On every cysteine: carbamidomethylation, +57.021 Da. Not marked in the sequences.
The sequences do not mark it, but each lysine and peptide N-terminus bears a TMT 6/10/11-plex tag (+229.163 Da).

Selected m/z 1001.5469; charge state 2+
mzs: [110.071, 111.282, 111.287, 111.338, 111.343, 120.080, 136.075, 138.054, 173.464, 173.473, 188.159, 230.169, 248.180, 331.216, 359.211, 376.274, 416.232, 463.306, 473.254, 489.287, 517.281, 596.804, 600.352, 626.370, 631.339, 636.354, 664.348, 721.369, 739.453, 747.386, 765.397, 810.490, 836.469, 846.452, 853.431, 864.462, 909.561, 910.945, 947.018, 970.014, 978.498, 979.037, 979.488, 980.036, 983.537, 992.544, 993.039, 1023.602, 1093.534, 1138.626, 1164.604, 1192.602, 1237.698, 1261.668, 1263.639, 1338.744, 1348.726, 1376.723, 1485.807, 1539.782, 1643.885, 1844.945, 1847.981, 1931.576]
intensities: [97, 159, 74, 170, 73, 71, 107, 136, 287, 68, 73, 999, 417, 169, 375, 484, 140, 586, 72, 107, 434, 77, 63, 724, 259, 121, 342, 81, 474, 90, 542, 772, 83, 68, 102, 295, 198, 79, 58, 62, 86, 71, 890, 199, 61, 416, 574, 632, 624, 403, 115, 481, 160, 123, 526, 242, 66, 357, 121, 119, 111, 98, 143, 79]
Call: EGTFTVDNVALYSK [secure, 99%]
Modified residues: only the fixed ones
Chemical formula: C85[13C]8H146N18[15N]2O28
Calculated monoisotopic mass: 2001.0825 Da
Bonds covered: 13 of 13
Source protein: Serine hydrolase-like protein (CTHT_0028350, G0S7J3)
Protein positions: 6-19
Protein's organism: Chaetomium thermophilum
Neutral mass: 2001.079 Da
Residues whose order the peaks leave open: none
What each peak is:
376.274  y1
463.306  y2
626.370  y3
739.453  y4
810.490  y5
909.561  y6
1023.602  y7
1138.626  y8
1237.698  y9
1338.744  y10
1485.807  y11
1643.885  y13
359.211  b1
416.232  b2
517.281  b3
664.348  b4
765.397  b5
864.462  b6
979.488  b7
1093.534  b8
1192.602  b9
1263.639  b10
1376.723  b11
1539.782  b12
747.386  b5-18
846.452  b6-18
331.216  a1
489.287  a3
636.354  a4
836.469  a6
1164.604  a9
1348.726  a11
992.544  parent-18^2+
993.039  parent-17^2+
120.080  F immonium
136.075  Y immonium
230.169  cleaved tag

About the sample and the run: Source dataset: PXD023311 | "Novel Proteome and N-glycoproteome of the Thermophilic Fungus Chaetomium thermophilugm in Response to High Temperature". Sample species: Thermochaetoides thermophila. Conditions of this sample: strain: CGMCC 3.17990; material: mycelium; medium: CCM medium; time: 3 days growth; temperature: 30, 50 and 55 °C mixed in one TMT set; fraction: 3. Protease used: trypsin. Fragment spectra were generated by HCD and measured on Q Exactive Plus.